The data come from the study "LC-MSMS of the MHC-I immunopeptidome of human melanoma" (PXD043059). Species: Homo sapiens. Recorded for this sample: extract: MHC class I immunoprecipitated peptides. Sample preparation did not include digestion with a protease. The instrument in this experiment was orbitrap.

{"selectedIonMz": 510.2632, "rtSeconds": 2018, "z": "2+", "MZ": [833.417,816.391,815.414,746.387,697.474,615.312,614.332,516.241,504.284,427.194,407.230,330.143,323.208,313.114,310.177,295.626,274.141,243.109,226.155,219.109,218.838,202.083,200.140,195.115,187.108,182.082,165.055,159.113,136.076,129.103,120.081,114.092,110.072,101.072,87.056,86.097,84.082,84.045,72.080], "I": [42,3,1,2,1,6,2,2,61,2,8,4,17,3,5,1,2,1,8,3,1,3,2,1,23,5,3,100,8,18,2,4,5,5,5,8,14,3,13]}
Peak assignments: imm(V) = 72.080 | imm(Q-NH3) = 84.045 | imm(K-NH3) = 84.082 | imm(N) = 87.056 | imm(Q) = 101.072 | imm(Y) = 136.076 | a2 = 159.113 | y1 = 182.082 | b2 = 187.108 | int(PP) = 195.115 | int(SN) = 202.083 | int(PK) = 226.155 | int(NQ) = 243.109 | b3 = 274.141 | y2 = 310.177 | int(PPK) = 323.208 | int(SNQ) = 330.143 | y3 = 407.230 | int(SNQP) = 427.194 | y4 = 504.284 | b5 = 516.241 | y5-NH3 = 615.312 | y6 = 746.387 | y7-H2O = 815.414 | y7-NH3 = 816.391 | y7 = 833.417
Plausible peptides:
#1 SVSNQPPKY (prob. 99%)
Modified residues: none
Formula: C45H70N12O15
Monoisotopic mass: 1018.5084 Da
Cleavages seen: 6 of 8
Protein: Atrophin-1 (ATN1, P54259)
Organism: Homo sapiens
Measured neutral mass: 1018.512 Da
Order taken from the database: S1-V2, N4-Q5